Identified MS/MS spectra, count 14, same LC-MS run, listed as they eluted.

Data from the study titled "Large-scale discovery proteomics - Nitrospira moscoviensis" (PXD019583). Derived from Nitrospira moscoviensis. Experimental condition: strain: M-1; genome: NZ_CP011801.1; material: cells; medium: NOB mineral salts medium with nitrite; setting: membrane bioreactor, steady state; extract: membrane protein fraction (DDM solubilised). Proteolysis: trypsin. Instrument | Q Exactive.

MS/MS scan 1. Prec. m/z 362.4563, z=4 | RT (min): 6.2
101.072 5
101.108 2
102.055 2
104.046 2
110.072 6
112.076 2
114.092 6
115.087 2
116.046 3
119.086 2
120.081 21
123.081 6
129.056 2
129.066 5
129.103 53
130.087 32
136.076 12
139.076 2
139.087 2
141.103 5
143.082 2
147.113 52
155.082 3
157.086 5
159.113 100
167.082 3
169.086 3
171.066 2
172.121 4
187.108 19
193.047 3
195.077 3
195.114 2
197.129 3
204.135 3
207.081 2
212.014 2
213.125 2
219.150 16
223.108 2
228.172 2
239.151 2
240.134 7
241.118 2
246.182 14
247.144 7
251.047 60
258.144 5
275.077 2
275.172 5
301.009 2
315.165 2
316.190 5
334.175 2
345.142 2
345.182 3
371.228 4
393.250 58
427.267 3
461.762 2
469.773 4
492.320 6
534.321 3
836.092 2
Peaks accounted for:
* 147.113 = y1 +K
* 246.182 = y2 +V
* 258.144 = b2 +KE
* 371.228 = b3 +I
* 129.103 = y1-H2O
* 130.087 = y1-NH3
* 228.172 = y2-H2O
* 240.134 = b2-H2O
* 241.118 = b2-NH3
* 101.108 = a1
* 101.072 = Q immonium
* 102.055 = E immonium
Leading candidate: KEIGQM[Oxidation]QKEIVK (confidence 90%)
Mods: oxidation on M6 | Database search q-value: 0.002 | Protein's organism: Nitrospira moscoviensis | Measured neutral mass: 1445.796 Da

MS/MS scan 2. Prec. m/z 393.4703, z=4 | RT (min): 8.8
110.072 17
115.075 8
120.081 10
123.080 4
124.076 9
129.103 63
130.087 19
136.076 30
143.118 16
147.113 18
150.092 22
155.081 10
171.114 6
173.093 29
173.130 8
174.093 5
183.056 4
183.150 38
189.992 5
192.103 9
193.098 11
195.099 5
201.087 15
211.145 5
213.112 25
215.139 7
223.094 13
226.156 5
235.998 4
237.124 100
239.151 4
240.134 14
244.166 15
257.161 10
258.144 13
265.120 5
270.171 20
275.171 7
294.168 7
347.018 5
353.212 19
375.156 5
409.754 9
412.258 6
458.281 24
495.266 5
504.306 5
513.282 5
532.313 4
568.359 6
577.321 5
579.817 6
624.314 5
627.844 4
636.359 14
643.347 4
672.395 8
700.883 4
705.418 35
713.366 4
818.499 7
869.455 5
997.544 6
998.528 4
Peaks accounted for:
* 147.113 = y1 +K
* 275.171 = y2 +Q
* 532.313 = y4 +EK
* 579.817 = y9²⁺
* 636.359 = y10²⁺ +L
* 700.883 = y11²⁺ +E
* 171.114 = b2 +VA
* 129.103 = y1-H2O
* 130.087 = y1-NH3
* 257.161 = y2-H2O
* 258.144 = y2-NH3
* 643.347 = y5-NH3
* 627.844 = y10-NH3²⁺
* 143.118 = a2
Leading candidate: VAELNREVQEKQK (confidence 90%)
Mods: none | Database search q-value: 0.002 | Protein's organism: Nitrospira moscoviensis | Measured neutral mass: 1569.852 Da

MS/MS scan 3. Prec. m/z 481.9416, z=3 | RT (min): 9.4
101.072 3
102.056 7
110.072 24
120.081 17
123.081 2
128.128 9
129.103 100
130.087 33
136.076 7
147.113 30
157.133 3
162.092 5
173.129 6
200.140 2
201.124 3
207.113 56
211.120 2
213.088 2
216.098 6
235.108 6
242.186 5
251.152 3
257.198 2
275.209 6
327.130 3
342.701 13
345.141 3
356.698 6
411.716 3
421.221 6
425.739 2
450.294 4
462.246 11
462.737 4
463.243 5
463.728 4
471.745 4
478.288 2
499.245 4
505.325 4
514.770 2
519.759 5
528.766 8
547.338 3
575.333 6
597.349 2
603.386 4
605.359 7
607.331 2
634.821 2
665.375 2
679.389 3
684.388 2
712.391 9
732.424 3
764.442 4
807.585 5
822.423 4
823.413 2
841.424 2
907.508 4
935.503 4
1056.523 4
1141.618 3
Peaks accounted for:
* 147.113 = y1 +K
* 275.209 = y2 +K
* 603.386 = y5 +TNL
* 732.424 = y6 +E
* 605.359 = y10²⁺
* 235.108 = b2 +SF
* 462.246 = b4 +AR
* 575.333 = b5 +I
* 712.391 = b6 +H
* 356.698 = b6²⁺
* 841.424 = b7 +E
* 421.221 = b7²⁺
* 471.745 = b8²⁺ +T
* 1056.523 = b9 +N
* 528.766 = b9²⁺
* 129.103 = y1-H2O
* 130.087 = y1-NH3
* 257.198 = y2-H2O
* 462.737 = b8-H2O²⁺
* 519.759 = b9-H2O²⁺
* 207.113 = a2
* 547.338 = a5
* 216.098 = int TN
* 242.186 = int LK
* 251.152 = int IH
* 327.130 = int ETN-H2O
* 345.141 = int ETN
* 478.288 = int ARIH
* 102.056 = E immonium
* 110.072 = H immonium
* 120.081 = F immonium
Leading candidate: SFARIHETNLKK (confidence 99%)
Mods: none | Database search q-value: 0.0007 | Protein's organism: Nitrospira moscoviensis | Measured neutral mass: 1442.803 Da

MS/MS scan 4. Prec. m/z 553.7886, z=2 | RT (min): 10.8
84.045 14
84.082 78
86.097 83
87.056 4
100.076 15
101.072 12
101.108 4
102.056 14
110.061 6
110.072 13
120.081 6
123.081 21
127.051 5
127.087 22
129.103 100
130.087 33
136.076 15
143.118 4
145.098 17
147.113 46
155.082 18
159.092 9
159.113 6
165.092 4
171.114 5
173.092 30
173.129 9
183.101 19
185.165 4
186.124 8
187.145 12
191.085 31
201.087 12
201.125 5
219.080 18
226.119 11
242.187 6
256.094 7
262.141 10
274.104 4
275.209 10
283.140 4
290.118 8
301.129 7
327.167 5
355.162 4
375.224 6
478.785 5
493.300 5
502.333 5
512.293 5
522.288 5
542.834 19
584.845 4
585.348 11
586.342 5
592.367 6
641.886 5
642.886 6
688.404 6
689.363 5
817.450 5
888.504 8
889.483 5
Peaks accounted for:
* 147.113 = y1 +K
* 275.209 = y2 +K
* 502.333 = y4 +NL
* 688.404 = y5 +W
* 817.450 = y6 +E
* 888.504 = y7 +A
* 219.080 = b2 +M[Oxidation]A
* 290.118 = b3 +A
* 129.103 = y1-H2O
* 130.087 = y1-NH3
* 155.082 = b2-CH4SO
* 226.119 = b3-CH4SO
* 355.162 = b4-CH4SO
* 191.085 = a2
* 84.045 = E-H2O immonium
* 84.082 = K-NH3 immonium
* 86.097 = L/I immonium
* 87.056 = N immonium
* 101.108 = K immonium
* 102.056 = E immonium
* 159.092 = W immonium
Leading candidate: M[Oxidation]AAEWNLKK (confidence 99%)
Mods: oxidation on M1 | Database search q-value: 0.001 | Protein's organism: Nitrospira moscoviensis | Measured neutral mass: 1105.563 Da

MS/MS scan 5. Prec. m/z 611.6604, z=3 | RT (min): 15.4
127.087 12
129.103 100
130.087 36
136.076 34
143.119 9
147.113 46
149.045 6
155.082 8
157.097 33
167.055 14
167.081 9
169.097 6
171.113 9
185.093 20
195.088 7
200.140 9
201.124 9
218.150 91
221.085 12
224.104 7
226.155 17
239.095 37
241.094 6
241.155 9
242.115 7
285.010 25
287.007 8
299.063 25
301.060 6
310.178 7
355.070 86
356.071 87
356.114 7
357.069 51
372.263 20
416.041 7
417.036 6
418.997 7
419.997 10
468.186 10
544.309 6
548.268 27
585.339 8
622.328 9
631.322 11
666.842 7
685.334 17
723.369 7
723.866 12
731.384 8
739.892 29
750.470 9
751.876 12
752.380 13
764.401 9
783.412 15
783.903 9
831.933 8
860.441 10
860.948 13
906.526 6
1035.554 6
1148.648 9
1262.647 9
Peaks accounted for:
* 147.113 = y1 +K
* 218.150 = y2 +A
* 548.268 = y6
* 685.334 = y7 +H
* 739.892 = y14²⁺
* 783.412 = y15²⁺ +S
* 831.933 = y16²⁺ +P
* 860.441 = y17²⁺ +G
* 171.113 = b2 +LG
* 1148.648 = b11
* 129.103 = y1-H2O
* 130.087 = y1-NH3
* 200.140 = y2-H2O
* 201.124 = y2-NH3
* 731.384 = y14-NH3²⁺
* 143.119 = a2
* 224.104 = int GPS-H2O
* 242.115 = int GPS
* 860.948 = y17²⁺ isotope
Leading candidate: LGPSPGRLIQEHGASDAK (confidence 90%)
Mods: none | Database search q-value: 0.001 | Protein's organism: Nitrospira moscoviensis | Measured neutral mass: 1831.959 Da

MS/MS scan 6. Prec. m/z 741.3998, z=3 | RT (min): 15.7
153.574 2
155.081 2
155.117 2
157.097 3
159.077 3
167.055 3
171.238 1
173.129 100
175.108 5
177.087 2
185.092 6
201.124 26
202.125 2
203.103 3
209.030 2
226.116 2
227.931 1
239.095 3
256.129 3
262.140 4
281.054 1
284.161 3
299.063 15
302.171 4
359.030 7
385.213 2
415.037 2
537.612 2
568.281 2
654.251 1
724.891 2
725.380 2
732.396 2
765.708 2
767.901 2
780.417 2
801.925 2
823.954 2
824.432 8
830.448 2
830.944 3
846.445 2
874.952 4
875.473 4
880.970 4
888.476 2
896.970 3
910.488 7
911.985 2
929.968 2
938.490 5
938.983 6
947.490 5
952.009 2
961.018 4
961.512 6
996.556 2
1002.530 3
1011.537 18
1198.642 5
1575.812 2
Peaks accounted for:
* 262.140 = y2 +DK
* 824.432 = y6
* 767.901 = y13²⁺
* 910.488 = y16²⁺ +ATL
* 961.018 = y17²⁺ +T
* 1011.537 = y18²⁺ +T
* 201.124 = b2 +TV
* 302.171 = b3 +T
* 952.009 = y17-H2O²⁺
* 1002.530 = y18-H2O²⁺
* 284.161 = b3-H2O
* 385.213 = b4-H2O
* 173.129 = a2
* 157.097 = int GV
* 175.108 = int TT-CO
* 185.092 = int TT-H2O
* 203.103 = int TT
* 202.125 = b2 isotope
* 961.512 = y17²⁺ isotope
Leading candidate: TVTTATLSGVRPVDRYKDDK (confidence 90%)
Mods: none | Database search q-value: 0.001 | Protein's organism: Nitrospira moscoviensis | Measured neutral mass: 2221.178 Da

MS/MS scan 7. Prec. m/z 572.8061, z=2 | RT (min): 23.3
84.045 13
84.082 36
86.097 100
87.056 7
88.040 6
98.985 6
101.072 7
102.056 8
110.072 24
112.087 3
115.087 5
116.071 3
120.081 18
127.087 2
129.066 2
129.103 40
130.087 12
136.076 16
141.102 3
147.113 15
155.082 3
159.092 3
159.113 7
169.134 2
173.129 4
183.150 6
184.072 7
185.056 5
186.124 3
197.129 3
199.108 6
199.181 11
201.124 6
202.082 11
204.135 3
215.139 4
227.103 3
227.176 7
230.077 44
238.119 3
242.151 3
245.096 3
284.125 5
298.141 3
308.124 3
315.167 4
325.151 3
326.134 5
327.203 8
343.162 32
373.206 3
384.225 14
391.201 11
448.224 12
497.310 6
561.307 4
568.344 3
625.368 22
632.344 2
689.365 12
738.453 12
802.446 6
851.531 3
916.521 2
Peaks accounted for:
* 147.113 = y1 +K
* 391.201 = y3 +PM[Oxidation]
* 448.224 = y4 +G
* 561.307 = y5 +L
* 632.344 = y6 +A
* 689.365 = y7 +G
* 802.446 = y8 +L
* 230.077 = b2 +ND
* 343.162 = b3 +L
* 129.103 = y1-H2O
* 130.087 = y1-NH3
* 327.203 = y3-CH4SO
* 384.225 = y4-CH4SO
* 497.310 = y5-CH4SO
* 568.344 = y6-CH4SO
* 625.368 = y7-CH4SO
* 738.453 = y8-CH4SO
* 851.531 = y9-CH4SO
* 325.151 = b3-H2O
* 326.134 = b3-NH3
* 87.056 = a1
* 202.082 = a2
* 315.167 = a3
* 101.072 = int GA-CO
* 127.087 = int GP-CO
* 129.066 = int GA
* 155.082 = int GP
* 199.181 = int LL-CO
* 227.176 = int LL
* 242.151 = int LGA
* 245.096 = int PM[Oxidation]
* 84.082 = K-NH3 immonium
* 86.097 = L/I immonium
* 88.040 = D immonium
Leading candidate: NDLLGALGPM[Oxidation]K (confidence 99%)
Mods: oxidation on M10 | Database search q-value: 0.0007 | Protein's organism: Nitrospira moscoviensis | Measured neutral mass: 1143.598 Da

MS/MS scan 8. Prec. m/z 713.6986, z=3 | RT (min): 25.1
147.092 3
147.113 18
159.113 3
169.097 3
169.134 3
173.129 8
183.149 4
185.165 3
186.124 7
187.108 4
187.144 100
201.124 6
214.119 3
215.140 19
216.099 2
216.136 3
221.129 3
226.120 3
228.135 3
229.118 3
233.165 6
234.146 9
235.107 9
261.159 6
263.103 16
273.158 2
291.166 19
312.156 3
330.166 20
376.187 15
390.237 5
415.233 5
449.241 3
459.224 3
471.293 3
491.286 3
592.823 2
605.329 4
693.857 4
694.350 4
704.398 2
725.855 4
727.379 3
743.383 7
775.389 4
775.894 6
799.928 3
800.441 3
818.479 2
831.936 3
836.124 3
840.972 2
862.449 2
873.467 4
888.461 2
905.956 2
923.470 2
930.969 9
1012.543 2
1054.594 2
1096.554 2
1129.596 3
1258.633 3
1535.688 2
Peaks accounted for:
* 147.113 = y1 +K
* 234.146 = y2 +S
* 291.166 = y3 +G
* 390.237 = y4 +V
* 491.286 = y5 +T
* 605.329 = y6 +N
* 704.398 = y7 +V
* 725.855 = y13²⁺
* 775.389 = y14²⁺ +V
* 831.936 = y15²⁺ +L
* 215.140 = b2 +TL
* 330.166 = b3 +D
* 216.136 = y2-H2O
* 273.158 = y3-H2O
* 187.108 = y4-NH3²⁺
* 1129.596 = y11-CH4SO
* 693.857 = y13-CH4SO²⁺
* 799.928 = y15-CH4SO²⁺
* 312.156 = b3-H2O
* 459.224 = b4-H2O
* 187.144 = a2
* 173.129 = int TV-CO
* 186.124 = int VN-CO
* 201.124 = int TV
* 214.119 = int VN
* 216.099 = int NT
* 228.135 = int VQ
* 229.118 = int LD
* 233.165 = int FL-CO
* 235.107 = int DF-CO
* 261.159 = int FL
* 263.103 = int DF
* 376.187 = int LDF
* 775.894 = y14²⁺ isotope
Leading candidate: TLDFLVQEM[Oxidation]GREVNTVGSK (confidence 99%)
Mods: oxidation on M9 | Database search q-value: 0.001 | Protein's organism: Nitrospira moscoviensis | Measured neutral mass: 2138.074 Da

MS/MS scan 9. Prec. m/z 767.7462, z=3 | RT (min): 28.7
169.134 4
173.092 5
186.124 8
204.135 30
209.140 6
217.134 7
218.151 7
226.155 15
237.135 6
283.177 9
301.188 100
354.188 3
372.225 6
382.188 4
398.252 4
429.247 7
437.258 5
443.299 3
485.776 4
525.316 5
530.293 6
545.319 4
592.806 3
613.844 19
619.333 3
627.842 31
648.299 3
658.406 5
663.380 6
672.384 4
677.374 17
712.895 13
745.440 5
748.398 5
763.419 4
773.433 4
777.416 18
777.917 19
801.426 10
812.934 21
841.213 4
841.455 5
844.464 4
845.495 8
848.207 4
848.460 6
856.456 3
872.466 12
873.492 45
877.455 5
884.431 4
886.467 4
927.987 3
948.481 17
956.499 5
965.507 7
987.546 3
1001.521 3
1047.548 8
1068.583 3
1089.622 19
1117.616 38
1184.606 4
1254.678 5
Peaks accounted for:
* 204.135 = y2 +GK
* 301.188 = y3 +P
* 372.225 = y4 +A
* 429.247 = y5 +G
* 530.293 = y6 +T
* 748.398 = y8 +AF
* 948.481 = y10 +AE
* 1047.548 = y11 +V
* 1184.606 = y12 +H
* 592.806 = y12²⁺
* 398.252 = b3 +IQR
* 545.319 = b4 +F
* 658.406 = b5 +L
* 745.440 = b6 +S
* 873.492 = b7 +Q
* 485.776 = b8²⁺ +P
* 1117.616 = b9 +F
* 1254.678 = b10 +H
* 627.842 = b10²⁺
* 712.895 = b12²⁺ +VA
* 777.416 = b13²⁺ +E
* 812.934 = b14²⁺ +A
* 886.467 = b15²⁺ +F
* 965.507 = b17²⁺ +TG
* 186.124 = y2-H2O
* 283.177 = y3-H2O
* 619.333 = b10-NH3²⁺
* 927.987 = b16-H2O²⁺
* 956.499 = b17-H2O²⁺
* 845.495 = a7
* 1089.622 = a9
* 209.140 = int HV-CO
* 237.135 = int HV
* 382.188 = int PFH
* 777.917 = b13²⁺ isotope
Leading candidate: IQRFLSQPFHVAEAFTGAPGK (confidence 99%)
Mods: none | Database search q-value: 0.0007 | Protein's organism: Nitrospira moscoviensis | Measured neutral mass: 2300.217 Da

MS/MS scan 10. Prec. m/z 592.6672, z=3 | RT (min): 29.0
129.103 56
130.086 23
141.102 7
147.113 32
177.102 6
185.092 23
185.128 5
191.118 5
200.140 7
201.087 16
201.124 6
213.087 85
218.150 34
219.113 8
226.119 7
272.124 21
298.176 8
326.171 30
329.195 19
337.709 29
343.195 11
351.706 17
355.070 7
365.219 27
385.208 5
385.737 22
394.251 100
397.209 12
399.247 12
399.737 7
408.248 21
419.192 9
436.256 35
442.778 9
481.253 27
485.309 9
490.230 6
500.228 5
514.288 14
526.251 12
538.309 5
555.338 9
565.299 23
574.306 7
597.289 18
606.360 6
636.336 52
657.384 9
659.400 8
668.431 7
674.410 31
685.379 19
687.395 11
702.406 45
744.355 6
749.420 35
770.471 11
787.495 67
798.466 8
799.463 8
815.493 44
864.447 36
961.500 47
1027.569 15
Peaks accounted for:
* 147.113 = y1 +K
* 218.150 = y2 +A
* 365.219 = y3 +F
* 436.256 = y4 +A
* 565.299 = y5 +E
* 636.336 = y6 +A
* 749.420 = y7 +I
* 864.447 = y8 +D
* 961.500 = y9 +P
* 481.253 = y9²⁺
* 399.247 = b3 +KNR
* 555.338 = b5 +VG
* 702.406 = b6 +F
* 351.706 = b6²⁺
* 815.493 = b7 +L
* 408.248 = b7²⁺
* 1027.569 = b9 +PD
* 514.288 = b9²⁺
* 129.103 = y1-H2O
* 130.086 = y1-NH3
* 200.140 = y2-H2O
* 201.124 = y2-NH3
* 226.119 = b2-NH3
* 538.309 = b5-NH3
* 685.379 = b6-NH3
* 343.195 = b6-NH3²⁺
* 798.466 = b7-NH3
* 399.737 = b7-NH3²⁺
* 674.410 = a6
* 787.495 = a7
* 185.092 = int PD-CO
* 185.128 = int IA
* 191.118 = int AF-CO
* 201.087 = int AE
* 213.087 = int PD
* 219.113 = int AF
* 272.124 = int AEA
* 326.171 = int LPD
* 385.208 = int IAEA
* 397.209 = int PDIA
* 419.192 = int AEAF
* 526.251 = int PDIAE
* 597.289 = int PDIAEA
* 799.463 = b7-NH3 isotope
Leading candidate: KNRVGFLPDIAEAFAK (confidence 99%)
Mods: none | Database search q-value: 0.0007 | Protein's organism: Nitrospira moscoviensis | Measured neutral mass: 1774.980 Da

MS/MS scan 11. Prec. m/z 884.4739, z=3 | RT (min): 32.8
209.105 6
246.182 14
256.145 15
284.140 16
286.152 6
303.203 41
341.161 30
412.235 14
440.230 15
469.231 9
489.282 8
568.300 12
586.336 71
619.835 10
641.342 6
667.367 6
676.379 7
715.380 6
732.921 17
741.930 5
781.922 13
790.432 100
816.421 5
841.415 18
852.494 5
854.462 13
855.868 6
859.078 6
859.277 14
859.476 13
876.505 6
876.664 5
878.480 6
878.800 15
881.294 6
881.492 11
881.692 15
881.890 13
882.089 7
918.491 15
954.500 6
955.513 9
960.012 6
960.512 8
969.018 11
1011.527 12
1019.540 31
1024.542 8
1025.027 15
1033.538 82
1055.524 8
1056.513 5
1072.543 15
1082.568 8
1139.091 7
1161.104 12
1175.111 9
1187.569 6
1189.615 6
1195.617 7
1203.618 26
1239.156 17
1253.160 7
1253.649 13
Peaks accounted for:
* 246.182 = y2 +VK
* 303.203 = y3 +G
* 489.282 = y4 +W
* 586.336 = y5 +P
* 715.380 = y6 +E
* 816.421 = y7 +T
* 1072.543 = y9 +QQ
* 1187.569 = y10 +D
* 286.152 = b2 +RE
* 641.342 = b5 +QIN
* 841.415 = b7 +AE
* 954.500 = b8 +L
* 1082.568 = b9 +Q
* 619.835 = b10²⁺ +R
* 676.379 = b11²⁺ +I
* 732.921 = b12²⁺ +I
* 790.432 = b13²⁺ +D
* 854.462 = b14²⁺ +Q
* 918.491 = b15²⁺ +Q
* 969.018 = b16²⁺ +T
* 1033.538 = b17²⁺ +E
* 1175.111 = b19²⁺ +PW
* 1203.618 = b20²⁺ +G
* 1253.160 = b21²⁺ +V
* 1055.524 = y9-NH3
* 1239.156 = y21-H2O²⁺
* 667.367 = b11-H2O²⁺
* 781.922 = b13-NH3²⁺
* 960.012 = b16-H2O²⁺
* 1025.027 = b17-NH3²⁺
* 878.800 = precursor-NH3³⁺
* 256.145 = int PW-CO
* 284.140 = int PW
* 341.161 = int PWG
* 440.230 = int PWGV
* 960.512 = b16-H2O²⁺ isotope
Leading candidate: REQINAELQRIIDQQTEPWGVK (confidence 99%)
Mods: none | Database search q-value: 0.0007 | Protein's organism: Nitrospira moscoviensis | Measured neutral mass: 2650.400 Da

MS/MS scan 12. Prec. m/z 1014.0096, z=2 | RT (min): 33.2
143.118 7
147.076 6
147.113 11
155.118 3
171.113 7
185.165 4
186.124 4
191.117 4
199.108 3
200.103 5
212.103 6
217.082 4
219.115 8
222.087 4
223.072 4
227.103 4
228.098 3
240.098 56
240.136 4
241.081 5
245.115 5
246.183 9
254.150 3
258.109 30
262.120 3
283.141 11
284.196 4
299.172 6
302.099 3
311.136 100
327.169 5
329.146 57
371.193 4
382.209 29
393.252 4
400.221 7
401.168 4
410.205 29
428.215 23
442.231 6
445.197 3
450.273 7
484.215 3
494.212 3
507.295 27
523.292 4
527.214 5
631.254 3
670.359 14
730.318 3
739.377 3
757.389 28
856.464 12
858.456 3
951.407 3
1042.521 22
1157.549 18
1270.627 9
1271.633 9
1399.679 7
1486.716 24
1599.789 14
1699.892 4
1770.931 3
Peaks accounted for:
* 147.113 = y1 +K
* 246.183 = y2 +V
* 393.252 = y3 +F
* 450.273 = y4 +G
* 507.295 = y5 +G
* 670.359 = y6 +Y
* 757.389 = y7 +S
* 856.464 = y8 +V
* 1157.549 = y11 +DGE
* 1399.679 = y13 +EI
* 1486.716 = y14 +S
* 1599.789 = y15 +I
* 258.109 = b2 +EQ
* 329.146 = b3 +A
* 428.215 = b4 +V
* 1042.521 = b10
* 1270.627 = b12 +EV
* 240.098 = b2-H2O
* 241.081 = b2-NH3
* 311.136 = b3-H2O
* 410.205 = b4-H2O
* 523.292 = b5-H2O
* 400.221 = a4
* 143.118 = int AV-CO
* 171.113 = int AV
* 200.103 = int QA
* 217.082 = int SE
* 262.120 = int GGF
* 284.196 = int AVI
* 299.172 = int QAV
* 302.099 = int DGE
* 401.168 = int DGEV
* 445.197 = int SEID
* 1271.633 = b12 isotope
Leading candidate: EQAVISEIDGEVSYGGFVK (confidence 99%)
Mods: none | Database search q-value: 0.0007 | Protein's organism: Nitrospira moscoviensis | Measured neutral mass: 2026.005 Da

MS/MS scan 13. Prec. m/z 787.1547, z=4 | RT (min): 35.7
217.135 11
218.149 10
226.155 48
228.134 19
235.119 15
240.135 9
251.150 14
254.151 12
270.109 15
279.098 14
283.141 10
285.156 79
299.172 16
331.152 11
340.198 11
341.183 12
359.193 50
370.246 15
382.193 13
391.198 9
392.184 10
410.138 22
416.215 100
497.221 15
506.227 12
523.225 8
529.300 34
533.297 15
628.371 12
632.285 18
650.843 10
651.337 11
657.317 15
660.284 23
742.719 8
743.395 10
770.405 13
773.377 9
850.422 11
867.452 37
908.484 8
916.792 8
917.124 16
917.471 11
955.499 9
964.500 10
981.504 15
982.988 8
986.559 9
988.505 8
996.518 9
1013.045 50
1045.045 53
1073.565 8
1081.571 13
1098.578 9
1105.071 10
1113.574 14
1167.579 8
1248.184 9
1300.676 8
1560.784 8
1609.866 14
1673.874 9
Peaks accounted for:
* 359.193 = y3 +PDK
* 416.215 = y4 +G
* 529.300 = y5 +I
* 628.371 = y6 +V
* 996.518 = y18²⁺
* 1045.045 = y19²⁺ +P
* 1113.574 = y20²⁺ +H
* 742.719 = y20³⁺
* 916.792 = y24³⁺
* 285.156 = b3 +VAN
* 341.183 = y3-H2O
* 1013.045 = y19-CH4SO²⁺
* 1081.571 = y20-CH4SO²⁺
* 1105.071 = y20-NH3²⁺
* 270.109 = int GPD
* 283.141 = int PNA
* 299.172 = int ANL
* 382.193 = int MIH
* 391.198 = int NLY
* 392.184 = int LYD
* 410.138 = int YDM
* 497.221 = int DMIH
* 506.227 = int NLYD
* 523.225 = int LYDM
* 917.124 = y24³⁺ isotope
Leading candidate: VANLYDMIHPNALDNM[Oxidation]TVRSVFVIGPDK (confidence 90%)
Mods: oxidation on M16 | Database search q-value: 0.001 | Protein's organism: Nitrospira moscoviensis | Measured neutral mass: 3144.590 Da

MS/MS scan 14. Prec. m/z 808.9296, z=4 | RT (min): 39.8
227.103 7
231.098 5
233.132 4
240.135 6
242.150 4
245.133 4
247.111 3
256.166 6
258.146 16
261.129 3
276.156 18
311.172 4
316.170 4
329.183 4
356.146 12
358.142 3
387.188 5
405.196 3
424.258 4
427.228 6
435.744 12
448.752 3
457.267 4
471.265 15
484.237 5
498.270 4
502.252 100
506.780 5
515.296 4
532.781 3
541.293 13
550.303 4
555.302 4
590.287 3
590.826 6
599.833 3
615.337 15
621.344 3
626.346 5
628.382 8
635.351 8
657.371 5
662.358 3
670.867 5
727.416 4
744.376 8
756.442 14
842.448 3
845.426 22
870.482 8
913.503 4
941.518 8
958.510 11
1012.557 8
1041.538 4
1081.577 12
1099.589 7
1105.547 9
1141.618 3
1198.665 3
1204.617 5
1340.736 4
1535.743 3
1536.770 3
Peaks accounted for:
* 276.156 = y2 +EK
* 405.196 = y3 +E
* 502.252 = y4 +P
* 615.337 = y5 +I
* 744.376 = y6 +E
* 845.426 = y7 +T
* 958.510 = y8 +I
* 1105.547 = y9 +M[Oxidation]
* 1204.617 = y10 +V
* 1535.743 = y13 +TTE
* 515.296 = b5
* 628.382 = b6 +L
* 756.442 = b7 +Q
* 870.482 = b8 +N
* 435.744 = b8²⁺
* 941.518 = b9 +A
* 471.265 = b9²⁺
* 1012.557 = b10 +A
* 506.780 = b10²⁺
* 1099.589 = b11 +S
* 550.303 = b11²⁺
* 1198.665 = b12 +V
* 599.833 = b12²⁺
* 635.351 = b13²⁺ +A
* 1340.736 = b14 +A
* 670.867 = b14²⁺
* 727.416 = b15²⁺ +L
* 258.146 = y2-H2O
* 387.188 = y3-H2O
* 484.237 = y4-H2O
* 427.228 = b4-NH3
* 498.270 = b5-NH3
* 1081.577 = b11-H2O
* 541.293 = b11-H2O²⁺
* 590.826 = b12-H2O²⁺
* 626.346 = b13-H2O²⁺
* 662.358 = b14-NH3²⁺
* 227.103 = int PE
* 231.098 = int TE
* 233.132 = int M[Oxidation]I-CO
* 242.150 = int LQ
* 245.133 = int LM
* 247.111 = int VM[Oxidation]
* 256.166 = int AAL
* 261.129 = int M[Oxidation]I
* 316.170 = int ALM
* 329.183 = int AASV
* 356.146 = int PEE
* 457.267 = int ITEI
Leading candidate: VSRTALQNAASVAALMLTTEVM[Oxidation]ITEIPEEK (confidence 99%)
Mods: oxidation on M22 | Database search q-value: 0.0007 | Protein's organism: Nitrospira moscoviensis | Measured neutral mass: 3231.689 Da